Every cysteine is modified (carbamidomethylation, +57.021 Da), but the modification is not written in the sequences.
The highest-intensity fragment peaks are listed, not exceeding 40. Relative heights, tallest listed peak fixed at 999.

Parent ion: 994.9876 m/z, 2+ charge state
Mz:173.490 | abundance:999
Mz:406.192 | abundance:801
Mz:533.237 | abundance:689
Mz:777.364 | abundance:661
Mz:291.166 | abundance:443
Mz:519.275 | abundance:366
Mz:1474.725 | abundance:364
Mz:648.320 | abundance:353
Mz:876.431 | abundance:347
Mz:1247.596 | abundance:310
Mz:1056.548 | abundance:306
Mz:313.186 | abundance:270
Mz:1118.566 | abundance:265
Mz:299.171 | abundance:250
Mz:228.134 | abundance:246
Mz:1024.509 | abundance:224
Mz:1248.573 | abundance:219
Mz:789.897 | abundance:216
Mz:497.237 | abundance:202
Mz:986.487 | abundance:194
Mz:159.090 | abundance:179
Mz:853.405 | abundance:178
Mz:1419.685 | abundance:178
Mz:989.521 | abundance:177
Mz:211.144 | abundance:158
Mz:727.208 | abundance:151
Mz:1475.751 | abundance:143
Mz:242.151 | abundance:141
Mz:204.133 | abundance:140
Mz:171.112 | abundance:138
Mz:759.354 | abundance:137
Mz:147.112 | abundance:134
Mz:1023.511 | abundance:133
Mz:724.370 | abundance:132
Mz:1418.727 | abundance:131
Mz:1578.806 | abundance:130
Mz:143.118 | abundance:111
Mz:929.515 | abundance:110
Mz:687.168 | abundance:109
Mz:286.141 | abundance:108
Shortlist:
1) VAGTGEGGLEELVEELN[Deamidated]SGK (confidence 0.99)
Calculated monoisotopic mass: 1987.9586 Da
Precursor mass error: +1.0 ppm
Intensity explained: 52%
Bonds covered: 14 of 19
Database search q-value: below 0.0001
Organism: Mus musculus
Neutral mass: 1987.961 Da
Stretches of unproven order: V1-A2, T4-E6, G7-L9
Fragment annotation:
Mz:173.490 | abundance:999 | annotation:?
Mz:406.192 | abundance:801 | annotation:y4
Mz:533.237 | abundance:689 | annotation:?
Mz:777.364 | abundance:661 | annotation:y7
Mz:291.166 | abundance:443 | annotation:y3
Mz:519.275 | abundance:366 | annotation:y5
Mz:1474.725 | abundance:364 | annotation:y14
Mz:648.320 | abundance:353 | annotation:y6
Mz:876.431 | abundance:347 | annotation:y8
Mz:1247.596 | abundance:310 | annotation:y11
Mz:1056.548 | abundance:306 | annotation:?
Mz:313.186 | abundance:270 | annotation:?
Mz:1118.566 | abundance:265 | annotation:y10
Mz:299.171 | abundance:250 | annotation:?
Mz:228.134 | abundance:246 | annotation:b3
Mz:1024.509 | abundance:224 | annotation:?
Mz:1248.573 | abundance:219 | annotation:?
Mz:789.897 | abundance:216 | annotation:?
Mz:497.237 | abundance:202 | annotation:b6-H2O
Mz:986.487 | abundance:194 | annotation:?
Mz:159.090 | abundance:179 | annotation:?
Mz:853.405 | abundance:178 | annotation:b10-H2O
Mz:1419.685 | abundance:178 | annotation:?
Mz:989.521 | abundance:177 | annotation:y9
Mz:211.144 | abundance:158 | annotation:?
Mz:727.208 | abundance:151 | annotation:?
Mz:1475.751 | abundance:143 | annotation:?
Mz:242.151 | abundance:141 | annotation:?
Mz:204.133 | abundance:140 | annotation:y2
Mz:171.112 | abundance:138 | annotation:b2
Mz:759.354 | abundance:137 | annotation:y7-H2O
Mz:147.112 | abundance:134 | annotation:y1
Mz:1023.511 | abundance:133 | annotation:?
Mz:724.370 | abundance:132 | annotation:b9-H2O
Mz:1418.727 | abundance:131 | annotation:?
Mz:1578.806 | abundance:130 | annotation:?
Mz:143.118 | abundance:111 | annotation:a2
Mz:929.515 | abundance:110 | annotation:?
Mz:687.168 | abundance:109 | annotation:?
Mz:286.141 | abundance:108 | annotation:?

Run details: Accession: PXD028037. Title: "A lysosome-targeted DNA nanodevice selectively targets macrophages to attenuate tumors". Sample from Mus musculus. The digestion used trypsin. Mass spectrometer: Orbitrap Fusion Lumos. Fragmentation method: HCD.